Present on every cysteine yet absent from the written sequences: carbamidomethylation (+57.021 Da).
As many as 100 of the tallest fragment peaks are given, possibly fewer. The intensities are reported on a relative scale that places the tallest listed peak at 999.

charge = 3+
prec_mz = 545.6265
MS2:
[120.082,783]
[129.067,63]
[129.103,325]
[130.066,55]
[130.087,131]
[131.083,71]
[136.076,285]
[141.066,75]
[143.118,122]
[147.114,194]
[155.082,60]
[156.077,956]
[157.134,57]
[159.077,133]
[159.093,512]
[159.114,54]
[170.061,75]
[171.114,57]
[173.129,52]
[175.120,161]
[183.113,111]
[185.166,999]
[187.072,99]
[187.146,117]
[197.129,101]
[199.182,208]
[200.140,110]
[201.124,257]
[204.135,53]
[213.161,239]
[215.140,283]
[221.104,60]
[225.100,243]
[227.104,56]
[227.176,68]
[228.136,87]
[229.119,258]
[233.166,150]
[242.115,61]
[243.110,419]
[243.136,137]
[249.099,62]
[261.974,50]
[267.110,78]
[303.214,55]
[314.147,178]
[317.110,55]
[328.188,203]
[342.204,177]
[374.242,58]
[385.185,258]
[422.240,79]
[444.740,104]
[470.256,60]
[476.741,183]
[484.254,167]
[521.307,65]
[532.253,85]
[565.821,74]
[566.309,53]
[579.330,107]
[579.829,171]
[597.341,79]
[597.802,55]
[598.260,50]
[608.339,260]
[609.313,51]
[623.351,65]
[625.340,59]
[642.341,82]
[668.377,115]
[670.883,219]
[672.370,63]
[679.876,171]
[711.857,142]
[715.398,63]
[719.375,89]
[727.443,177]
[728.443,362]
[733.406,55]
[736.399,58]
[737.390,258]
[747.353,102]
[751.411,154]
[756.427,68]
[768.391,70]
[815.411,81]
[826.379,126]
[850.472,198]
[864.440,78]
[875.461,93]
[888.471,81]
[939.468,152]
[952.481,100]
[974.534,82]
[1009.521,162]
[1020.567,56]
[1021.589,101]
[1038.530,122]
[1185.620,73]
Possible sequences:
  VLDLIEHM(ox)ALVAASH - 0.99
PTMs: oxidation on M8 | Formula: C72H119N19O22S | Calculated mass: 1633.8498 Da | Explained intensity: 36% | Bonds covered: 13 of 14 | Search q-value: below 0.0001
Matched peaks: 185.166: a2, 156.077: y1, 243.110: y2, 385.185: y4, 225.100: y2-H2O, 213.161: b2, 328.188: b3, 476.741: y9 2+, 314.147: y3, 342.204: LDL internal, 484.254: y5, 751.411: y8-CH4SO, 711.857: y13 2+, 1038.530: b9, 668.377: y7, 579.330: y6-H2O, 444.740: y9-CH4SO 2+, 952.481: y9, 532.253: y10-H2O 2+, 974.534: b9-CH4SO, 888.471: y9-CH4SO, 815.411: y8, 597.341: y6, 768.391: y14 2+, 736.399: y14-CH4SO 2+, 597.802: y11 2+

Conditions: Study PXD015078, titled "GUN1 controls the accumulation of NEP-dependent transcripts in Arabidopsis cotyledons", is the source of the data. This sample is of Arabidopsis thaliana origin. Sample conditions: strain: Col-0; genotype: wild type; material: seedlings (cotyledons); treatment: none (no lincomycin); time: 6 days after sowing; extract: soluble protein fraction. Proteins were subjected to digestion with trypsin. What were the spectra measured on? Q Exactive.